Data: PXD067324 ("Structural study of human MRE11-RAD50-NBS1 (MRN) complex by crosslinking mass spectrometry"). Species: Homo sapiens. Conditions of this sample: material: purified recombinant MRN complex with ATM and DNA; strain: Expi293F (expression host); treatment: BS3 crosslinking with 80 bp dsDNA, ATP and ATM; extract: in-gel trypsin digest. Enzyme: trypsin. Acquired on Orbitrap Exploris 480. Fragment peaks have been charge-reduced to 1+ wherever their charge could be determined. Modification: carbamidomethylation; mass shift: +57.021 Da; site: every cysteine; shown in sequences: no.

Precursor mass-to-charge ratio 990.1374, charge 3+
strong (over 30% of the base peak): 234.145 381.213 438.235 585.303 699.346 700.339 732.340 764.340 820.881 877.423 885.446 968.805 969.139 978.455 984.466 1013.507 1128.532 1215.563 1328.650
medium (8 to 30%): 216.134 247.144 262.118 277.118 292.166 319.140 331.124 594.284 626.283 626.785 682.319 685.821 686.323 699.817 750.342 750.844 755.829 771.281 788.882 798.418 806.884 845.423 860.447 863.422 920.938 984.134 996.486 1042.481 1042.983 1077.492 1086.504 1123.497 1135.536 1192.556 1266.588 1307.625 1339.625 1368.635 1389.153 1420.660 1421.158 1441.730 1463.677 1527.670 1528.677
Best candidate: KYCM[Oxidation]GDRPVQFEILSDQSVNFGFSK
Probability correct: 99%
Molecular formula: C131H198N34O41S2
Precursor mass error: +0.3 ppm
Intensity explained: 82%
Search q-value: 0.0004
From protein: Double-strand break repair protein MRE11 (MRE11, P49959)
Order not shown by the fragments: C3-D6, R7-V9, S24-K25
Ions assigned: 764.340 (b12++), 1215.563 (y11), 969.139 (parent-CH4SO+++ M+1), 234.145 (y2), 820.881 (b13++), 438.235 (y4), 699.346 (y6), 585.303 (y5), 877.423 (b14++), 1328.650 (y12), 984.466 (parent-NH3+++), 885.446 (y8), 1128.532 (y10), 968.805 (parent-CH4SO+++), 1013.507 (y9), 381.213 (y3), 978.455 (b16++), 626.785 (b10++ M+1), 1421.158 (y24++ M+1), 798.418 (y7), 626.283 (b10++), 292.166 (b2), 699.817 (b11++), 1441.730 (y13), 216.134 (y2-H2O), 262.118 (int(NF)), 920.938 (b15++), 755.829 (b12-NH3++), 1463.677 (b12-CH4SO), 996.486 (y9-NH3), 277.118 (int(FE)), 1042.983 (b17++ M+1), 1077.492 (b18-NH3++), 984.134 (parent-H2O+++), 682.319 (y6-NH3), 319.140 (int(NFG)), 771.281 (b6), 1135.536 (b19++), 1420.660 (y24++), 331.124 (int(SDQ)), 1528.677 (b12 M+1), 1042.481 (b17++), 1123.497 (b9), 1527.670 (b12), 1192.556 (b20++)